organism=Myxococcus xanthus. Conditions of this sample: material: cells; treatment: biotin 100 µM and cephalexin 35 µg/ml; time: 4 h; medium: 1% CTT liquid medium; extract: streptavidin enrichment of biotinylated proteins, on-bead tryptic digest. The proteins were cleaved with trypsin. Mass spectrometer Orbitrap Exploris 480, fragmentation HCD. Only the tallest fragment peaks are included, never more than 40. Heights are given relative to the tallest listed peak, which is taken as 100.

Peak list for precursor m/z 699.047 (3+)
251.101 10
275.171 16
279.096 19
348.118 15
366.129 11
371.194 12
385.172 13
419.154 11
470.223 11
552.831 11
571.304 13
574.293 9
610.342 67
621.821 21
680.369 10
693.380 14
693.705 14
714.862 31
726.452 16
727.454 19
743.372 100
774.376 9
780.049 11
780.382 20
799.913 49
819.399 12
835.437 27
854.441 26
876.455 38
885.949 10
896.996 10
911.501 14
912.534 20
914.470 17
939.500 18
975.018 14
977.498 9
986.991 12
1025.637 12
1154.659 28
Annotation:
mz,ion
275.171,y3
552.831,y10^2
610.342,y11^2
876.455,b8
574.293,b10^2
680.369,b12^2
854.441,b15^2
939.500,b17^2
975.018,b18^2
621.821,b11-H2O^2
693.380,parent-NH3^3
Best hit: RLSYAVADDRLVFSNIGAK
Match probability: 90%
PTMs: none; Calculated mass: 2094.1222 Da; Protein: Crp/Fnr family transcriptional regulator (BHS09_31385, A0AAE6G5I9); Protein's organism: Myxococcus xanthus; Measured neutral mass: 2094.119 Da; Order not fixed by the main ion series: R1-D8, L11-V12, F13-N15